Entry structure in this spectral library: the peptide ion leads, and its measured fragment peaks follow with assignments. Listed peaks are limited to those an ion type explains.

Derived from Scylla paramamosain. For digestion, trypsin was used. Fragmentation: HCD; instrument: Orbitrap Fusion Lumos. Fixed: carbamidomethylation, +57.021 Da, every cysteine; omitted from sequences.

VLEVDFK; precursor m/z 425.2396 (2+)
Mz 102.0549 Int 6 [imm E]
Mz 120.0807 Int 46 [imm F]
Mz 129.1022 Int 43 [y_1-H2O]
Mz 130.0862 Int 19 [y_1-NH3]
Mz 147.1127 Int 50 [y_1]
Mz 185.1646 Int 79 [a_2]
Mz 201.1231 Int 20 [int EV-CO]
Mz 211.1075 Int 22 [int EV-H2O]
Mz 213.1595 Int 18 [b_2]
Mz 215.1024 Int 6 [int VD]
Mz 215.1387 Int 22 [int LE-CO]
Mz 229.1179 Int 7 [int EV]
Mz 235.1074 Int 17 [int DF-CO]
Mz 243.1338 Int 33 [int LE]
Mz 263.1024 Int 4 [int DF]
Mz 276.1705 Int 13 [y_2-H2O]
Mz 277.1541 Int 3 [y_2-NH3]
Mz 294.1810 Int 100 [y_2]
Mz 326.1344 Int 28 [int EVD-H2O]
Mz 342.2024 Int 4 [b_3]
Mz 344.1447 Int 15 [int EVD]
Mz 391.1959 Int 5 [y_3-H2O]
Mz 409.2076 Int 32 [y_3]
Mz 457.2293 Int 5 [int LEVD]
Mz 508.2758 Int 16 [y_4]
Mz 619.3077 Int 11 [y_5-H2O]
Mz 637.3176 Int 22 [y_5]
Mz 750.4004 Int 12 [y_6]
Assignment confidence: 99%

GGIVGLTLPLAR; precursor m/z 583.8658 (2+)
Mz 129.1022 Int 3 [int VG-CO]
Mz 143.1178 Int 3 [int GI-CO]
Mz 157.0970 Int 2 [int VG]
Mz 158.0923 Int 2 [y_1-NH3]
Mz 171.1127 Int 2 [int GI]
Mz 175.1188 Int 15 [y_1]
Mz 183.1490 Int 4 [int LP-CO]
Mz 187.1439 Int 2 [int LT-CO]
Mz 200.1392 Int 6 [a_3]
Mz 211.1438 Int 7 [int LP]
Mz 215.1389 Int 2 [int LT]
Mz 228.1341 Int 26 [b_3]
Mz 229.1293 Int 4 [y_2-NH3]
Mz 246.1558 Int 2 [y_2]
Mz 254.1496 Int 5 [int GLT-H2O]
Mz 270.1812 Int 2 [int GIV]
Mz 272.1604 Int 6 [int GLT]
Mz 282.1810 Int 6 [int PLA]
Mz 299.2076 Int 5 [a_4]
Mz 327.2025 Int 2 [b_4]
Mz 342.2133 Int 2 [y_3-NH3]
Mz 356.2288 Int 6 [a_5]
Mz 384.2239 Int 2 [b_5]
Mz 395.2649 Int 2 [int LPLA]
Mz 439.2659 Int 24 [y_4-NH3]
Mz 456.2924 Int 31 [y_4]
Mz 552.3498 Int 3 [y_5-NH3]
Mz 569.3762 Int 16 [y_5]
Mz 652.4127 Int 2 [y_6-H2O]
Mz 670.4235 Int 42 [y_6]
Mz 783.5074 Int 18 [y_7]
Mz 822.5186 Int 6 [y_8-H2O]
Mz 823.5007 Int 2 [y_8-NH3]
Mz 840.5286 Int 100 [y_8]
Mz 939.5972 Int 24 [y_9]
Assignment confidence: 99%

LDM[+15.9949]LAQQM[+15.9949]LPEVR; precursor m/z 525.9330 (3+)
Mz 101.0710 Int 12 [imm Q]
Mz 158.0923 Int 5 [y_1-NH3]
Mz 175.1188 Int 23 [y_1]
Mz 201.1232 Int 7 [a_2]
Mz 227.1025 Int 12 [int PE]
Mz 229.1181 Int 7 [b_2]
Mz 233.1317 Int 9 [int M[+15.9949]L-CO]
Mz 250.6448 Int 11 [y_4++]
Mz 257.1607 Int 7 [y_2-NH3]
Mz 261.1265 Int 5 [int M[+15.9949]L]
Mz 263.0694 Int 14 [int DM[+15.9949]]
Mz 274.1873 Int 47 [y_2]
Mz 308.1606 Int 6 [int PEV-H2O]
Mz 312.1552 Int 5 [b_3-CH4SO]
Mz 326.1709 Int 11 [int PEV]
Mz 376.1534 Int 31 [b_3]
Mz 403.2297 Int 9 [y_3]
Mz 447.1906 Int 10 [int DM[+15.9949]LA]
Mz 461.2432 Int 5 [a_4]
Mz 483.2557 Int 13 [y_4-NH3]
Mz 489.2368 Int 11 [b_4]
Mz 496.2745 Int 5 [b_5-CH4SO]
Mz 500.2820 Int 100 [y_4]
Mz 532.2794 Int 6 [a_5]
Mz 560.2742 Int 16 [b_5]
Mz 613.3660 Int 31 [y_5]
Mz 688.3321 Int 7 [b_6]
Mz 696.4028 Int 19 [y_6-CH4SO]
Mz 760.4012 Int 7 [y_6]
Mz 824.4615 Int 9 [y_7-CH4SO]
Assignment confidence: 99%

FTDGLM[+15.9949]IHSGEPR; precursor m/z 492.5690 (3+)
Mz 110.0713 Int 11 [imm H]
Mz 120.0807 Int 100 [imm F]
Mz 143.1178 Int 3 [int GL-CO]
Mz 158.0922 Int 2 [y_1-NH3]
Mz 171.1126 Int 2 [int GL]
Mz 175.1188 Int 11 [y_1]
Mz 189.0868 Int 2 [int TD-CO]
Mz 217.0817 Int 4 [int TD]
Mz 221.1283 Int 19 [a_2]
Mz 225.0980 Int 4 [int HS]
Mz 231.1127 Int 3 [b_2-H2O]
Mz 233.1318 Int 3 [int LM[+15.9949]-CO]
Mz 249.1232 Int 3 [b_2]
Mz 251.1500 Int 3 [int IH]
Mz 255.1449 Int 10 [y_2-NH3]
Mz 261.1266 Int 2 [int LM[+15.9949]]
Mz 272.1715 Int 59 [y_2]
Mz 274.1033 Int 8 [int TDG]
Mz 286.1396 Int 11 [int DGL]
Mz 318.1479 Int 3 [int GLM[+15.9949]]
Mz 332.6614 Int 4 [y_6-H2O++]
Mz 341.6667 Int 10 [y_6++]
Mz 387.1873 Int 2 [int TDGL]
Mz 398.2088 Int 2 [y_7++]
Mz 411.1620 Int 7 [int HSGE]
Mz 433.1747 Int 6 [int DGLM[+15.9949]]
Mz 439.7267 Int 4 [y_8-CH4SO++]
Mz 458.2353 Int 9 [y_4]
Mz 471.7262 Int 3 [y_8++]
Mz 524.7795 Int 4 [y_10-CH4SO++]
Mz 545.2672 Int 32 [y_5]
Mz 556.7791 Int 2 [y_10++]
Mz 664.3155 Int 3 [y_6-H2O]
Mz 665.2976 Int 3 [y_6-NH3]
Mz 682.3257 Int 47 [y_6]
Mz 777.3918 Int 2 [y_7-H2O]
Mz 795.4096 Int 21 [y_7]
Mz 878.4467 Int 19 [y_8-CH4SO]
Mz 942.4456 Int 3 [y_8]
Mz 1048.5525 Int 2 [y_10-CH4SO]
Assignment confidence: 99%